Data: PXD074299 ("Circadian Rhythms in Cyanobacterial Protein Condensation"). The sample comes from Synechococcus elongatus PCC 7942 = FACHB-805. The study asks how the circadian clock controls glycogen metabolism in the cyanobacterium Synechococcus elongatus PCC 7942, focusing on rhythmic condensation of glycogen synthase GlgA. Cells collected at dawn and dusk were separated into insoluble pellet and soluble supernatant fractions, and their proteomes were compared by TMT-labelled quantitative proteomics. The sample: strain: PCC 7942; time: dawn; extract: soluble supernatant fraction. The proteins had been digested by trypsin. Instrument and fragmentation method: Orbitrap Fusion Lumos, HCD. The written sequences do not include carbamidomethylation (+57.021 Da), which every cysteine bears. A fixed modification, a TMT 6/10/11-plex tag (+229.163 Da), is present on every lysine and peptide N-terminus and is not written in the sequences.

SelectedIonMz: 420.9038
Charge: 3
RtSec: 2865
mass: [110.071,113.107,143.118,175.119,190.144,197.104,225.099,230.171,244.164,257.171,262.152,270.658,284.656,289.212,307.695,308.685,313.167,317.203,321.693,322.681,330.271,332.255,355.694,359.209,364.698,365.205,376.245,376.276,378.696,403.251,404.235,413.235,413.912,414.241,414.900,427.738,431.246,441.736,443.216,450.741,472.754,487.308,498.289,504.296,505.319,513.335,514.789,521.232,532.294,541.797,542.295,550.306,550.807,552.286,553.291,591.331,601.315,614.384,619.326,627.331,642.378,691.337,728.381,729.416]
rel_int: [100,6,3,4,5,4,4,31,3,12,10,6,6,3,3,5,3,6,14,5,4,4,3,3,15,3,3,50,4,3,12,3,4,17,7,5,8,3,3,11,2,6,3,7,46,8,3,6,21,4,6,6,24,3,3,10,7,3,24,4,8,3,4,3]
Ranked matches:
- SSQSHEK | 0.99
Modifications: only the fixed ones
Formula: C47[13C]8H91N13[15N]2O18
Mass error: +1.6 ppm
Matched intensity: 61%
Taxon: Synechococcus elongatus
Observed mass: 1259.690 Da
Order taken from the database: none
Assigned peaks: 376.28 is y_1; 505.32 is y_2; 642.38 is y_3; 321.69 is y_3^2; 729.42 is y_4; 365.21 is y_4^2; 472.75 is y_6^2; 317.20 is b_1; 404.24 is b_2; 532.29 is b_3; 619.33 is b_4; 378.70 is b_5^2; 443.22 is b_6^2; 487.31 is y_2-H2O; 601.32 is b_4-H2O; 504.30 is a_3; 591.33 is a_4; 414.90 is p-H2O^3; 197.10 is int. SH-CO; 225.10 is int. SH; 110.07 is imm H; 230.17 is cleaved tag